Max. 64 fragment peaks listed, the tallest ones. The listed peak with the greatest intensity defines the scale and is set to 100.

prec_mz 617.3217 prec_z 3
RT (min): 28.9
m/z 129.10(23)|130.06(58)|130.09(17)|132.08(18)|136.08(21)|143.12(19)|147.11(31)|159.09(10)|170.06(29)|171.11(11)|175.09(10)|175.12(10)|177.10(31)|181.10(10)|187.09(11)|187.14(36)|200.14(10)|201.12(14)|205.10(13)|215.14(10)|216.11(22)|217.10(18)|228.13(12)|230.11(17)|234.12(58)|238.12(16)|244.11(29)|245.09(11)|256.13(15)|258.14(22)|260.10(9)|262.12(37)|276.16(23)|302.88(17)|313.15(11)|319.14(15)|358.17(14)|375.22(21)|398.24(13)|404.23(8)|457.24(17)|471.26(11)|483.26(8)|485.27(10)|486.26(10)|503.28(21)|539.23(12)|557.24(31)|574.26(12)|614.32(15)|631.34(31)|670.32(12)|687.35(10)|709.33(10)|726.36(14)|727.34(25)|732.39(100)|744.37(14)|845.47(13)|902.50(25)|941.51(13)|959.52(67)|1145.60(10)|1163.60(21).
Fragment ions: 129.10 is y1-H2O, 130.09 is y1-NH3, 143.12 is internal GI-CO, 147.11 is y1, 171.11 is internal GI, 177.10 is internal FG-CO, 187.14 is internal LT-CO, 200.14 is internal QV-CO, 205.10 is internal FG, 215.14 is internal LT, 228.13 is internal QV, 230.11 is internal TQ, 234.12 is a2, 238.12 is internal GPT-H2O, 244.11 is b2-H2O, 245.09 is b2-NH3, 256.13 is internal GPT, 258.14 is y2-H2O, 262.12 is b2, 276.16 is y2, 313.15 is internal GPTG, 319.14 is b3, 358.17 is internal TQQ, 375.22 is y3, 457.24 is internal TQQV, 471.26 is y9-H2O++, 485.27 is y4-H2O, 486.26 is y4-NH3, 503.28 is y4, 557.24 is b6-NH3, 574.26 is b6, 614.32 is y5-NH3, 631.34 is y5, 670.32 is b7-NH3, 687.35 is b7, 726.36 is b8-H2O, 727.34 is b8-NH3, 732.39 is y6, 744.37 is b8, 845.47 is y7, 902.50 is y8, 941.51 is y9-H2O, 959.52 is y9, 1145.60 is y11-H2O, 1163.60 is y11
Assignment: NFGPTGIGFGGLTQQVEK (99%)
Modified residues: none
Formula: C83H128N22O26
Precursor error: +3.4 ppm
Bond coverage: 14 of 17
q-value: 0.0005
Species: Mus musculus
Residues whose order the peaks leave open: N1-F2, P4-G6

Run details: Species of origin: Mus musculus. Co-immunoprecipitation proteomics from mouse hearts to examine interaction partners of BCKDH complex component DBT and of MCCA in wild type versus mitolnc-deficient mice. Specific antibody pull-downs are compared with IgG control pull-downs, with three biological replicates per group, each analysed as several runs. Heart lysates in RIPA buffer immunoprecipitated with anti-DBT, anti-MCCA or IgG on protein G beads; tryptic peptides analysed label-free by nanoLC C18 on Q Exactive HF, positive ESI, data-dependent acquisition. Conditions of this sample: treatment: IgG control pull-down. Enzymatic digestion was performed using trypsin. Spectra were acquired by HCD fragmentation.